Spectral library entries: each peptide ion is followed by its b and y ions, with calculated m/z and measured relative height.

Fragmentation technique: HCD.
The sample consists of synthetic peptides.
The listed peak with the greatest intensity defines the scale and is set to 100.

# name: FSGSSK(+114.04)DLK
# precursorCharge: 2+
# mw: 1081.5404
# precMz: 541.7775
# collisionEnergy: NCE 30
Mass;INTENSITY (%);assignment
147.113;20;y1
235.108;37;b2
260.197;13;y2
375.224;6;y3
468.243;24;y8 2+
617.362;8;y4
704.394;19;y5
791.426;23;y6
823.358;6;b7
848.447;100;y7
935.479;66;y8

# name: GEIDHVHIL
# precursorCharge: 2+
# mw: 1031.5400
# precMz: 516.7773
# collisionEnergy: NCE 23
Mass;INTENSITY (%);assignment
132.102;26;y1
187.071;17;b2
245.186;27;y2
300.155;5;b3
367.203;8;y6 2+
382.245;11;y3
394.688;42;b7 2+
423.745;34;y7 2+
451.230;100;b8 2+
481.313;6;y4
488.267;12;y8 2+
552.241;10;b5
618.372;12;y5
651.310;10;b6
733.399;28;y6
788.369;68;b7
846.483;12;y7

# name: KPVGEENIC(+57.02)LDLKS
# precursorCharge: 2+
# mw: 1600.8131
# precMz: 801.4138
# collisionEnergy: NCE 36
Mass;INTENSITY (%);assignment
106.050;4;y1
226.155;31;b2
234.145;100;y2
325.223;27;b3
347.229;31;y3
382.245;8;b4
434.232;8;b8 2+
462.256;15;y4
511.287;15;b5
575.340;8;y5
628.303;12;b11 2+
640.330;15;b6
735.371;19;y6
737.366;23;y13 2+
754.373;35;b7
867.457;46;b8
962.498;8;y8
1027.488;19;b9
1091.540;4;y9
1140.572;8;b10
1255.599;50;b11
1277.604;15;y11
1368.683;15;b12
1376.673;8;y12

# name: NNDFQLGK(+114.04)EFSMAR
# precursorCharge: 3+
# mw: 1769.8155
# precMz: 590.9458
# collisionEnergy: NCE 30
Mass;INTENSITY (%);assignment
175.119;16;y1
229.093;26;b2
232.618;1;y4 2+
246.156;15;y2
306.152;5;y5 2+
344.120;18;b3
377.197;23;y3
464.229;82;y4
491.188;7;b4
491.742;24;y7 2+
520.253;29;y8 2+
576.795;24;y9 2+
611.297;92;y5
619.247;6;b5
640.824;7;y10 2+
714.359;16;y11 2+
732.331;3;b6
740.340;100;y6
771.872;11;y12 2+
789.353;3;b7
828.894;4;y13 2+
982.477;12;y7
1039.499;42;y8
1152.583;18;y9
1280.642;2;y10

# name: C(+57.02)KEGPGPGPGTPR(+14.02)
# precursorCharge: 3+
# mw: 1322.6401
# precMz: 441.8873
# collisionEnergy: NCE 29
Mass;INTENSITY (%);assignment
189.135;7;y1
271.158;78;y5 2+
286.187;9;y2
286.628;2;b5 2+
289.133;3;b2
315.139;3;b6 2+
348.195;30;y7 2+
363.666;3;b7 2+
387.235;9;y3
392.176;7;b8 2+
425.233;6;y9 2+
444.257;41;y4
475.197;9;b4
541.309;100;y5
582.312;2;y12 2+
598.331;82;y6
629.271;43;b6
695.383;13;y7
752.405;10;y8
783.345;12;b8

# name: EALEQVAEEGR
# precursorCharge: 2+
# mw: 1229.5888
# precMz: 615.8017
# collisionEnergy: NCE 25
Mass;INTENSITY (%);assignment
175.119;2;y1
201.087;31;b2
232.140;14;y2
314.171;16;b3
361.183;18;y3
394.698;6;y7 2+
443.214;10;b4
459.220;6;y8 2+
490.226;29;y4
515.762;18;y9 2+
551.280;2;y10 2+
561.263;100;y5
571.272;9;b5
660.331;54;y6
670.341;10;b6
741.378;3;b7
788.390;46;y7
870.420;1;b8
917.432;33;y8
1030.516;11;y9

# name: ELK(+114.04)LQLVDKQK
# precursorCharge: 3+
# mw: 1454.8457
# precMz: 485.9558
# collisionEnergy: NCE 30
Mass;INTENSITY (%);assignment
147.113;13;y1
202.137;11;y3 2+
243.134;6;b2
259.650;3;y4 2+
275.171;18;y2
309.184;21;y5 2+
365.727;17;y6 2+
403.266;32;y3
429.756;9;y7 2+
485.272;14;b3
486.298;30;y8 2+
518.293;99;y4
598.356;13;b4
607.367;43;y9 2+
617.362;100;y5
663.909;6;y10 2+
726.414;5;b5
730.446;80;y6
839.499;3;b6
858.504;12;y7
971.588;9;y8

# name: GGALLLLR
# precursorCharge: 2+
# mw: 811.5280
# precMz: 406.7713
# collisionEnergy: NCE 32
Mass;INTENSITY (%);assignment
115.050;4;b2
175.119;19;y1
186.087;23;b3
288.203;13;y2
299.171;9;b4
401.287;55;y3
412.255;2;b5
514.371;100;y4
627.455;34;y5
698.492;7;y6

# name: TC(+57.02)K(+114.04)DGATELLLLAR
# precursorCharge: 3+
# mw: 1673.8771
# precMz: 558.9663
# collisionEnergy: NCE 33
Mass;INTENSITY (%);assignment
175.119;13;y1
236.666;1;y4 2+
246.156;15;y2
262.086;9;b2
293.208;2;y5 2+
359.240;46;y3
424.682;4;b7 2+
472.324;100;y4
489.203;7;b8 2+
504.223;4;b3
545.745;5;b9 2+
585.408;91;y5
602.287;2;b10 2+
619.250;5;b4
676.272;2;b5
698.492;48;y6
707.407;2;y12 2+
747.309;12;b6
827.535;20;y7
848.357;5;b7
928.583;8;y8
977.399;20;b8
1090.483;11;b9
1171.668;1;y11
1203.567;3;b10

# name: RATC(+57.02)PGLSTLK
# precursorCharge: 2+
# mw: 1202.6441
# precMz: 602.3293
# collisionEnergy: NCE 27
Mass;INTENSITY (%);assignment
147.113;85;y1
228.146;4;b2
260.197;54;y2
322.153;16;b6 2+
329.193;3;b3
361.245;29;y3
378.695;51;b7 2+
422.211;10;b8 2+
448.277;32;y4
472.735;6;b9 2+
489.224;30;b4
561.361;4;y5
643.298;36;b6
715.435;18;y7
756.382;58;b7
843.414;39;b8
944.462;96;b9
1047.550;9;y10
1057.546;100;b10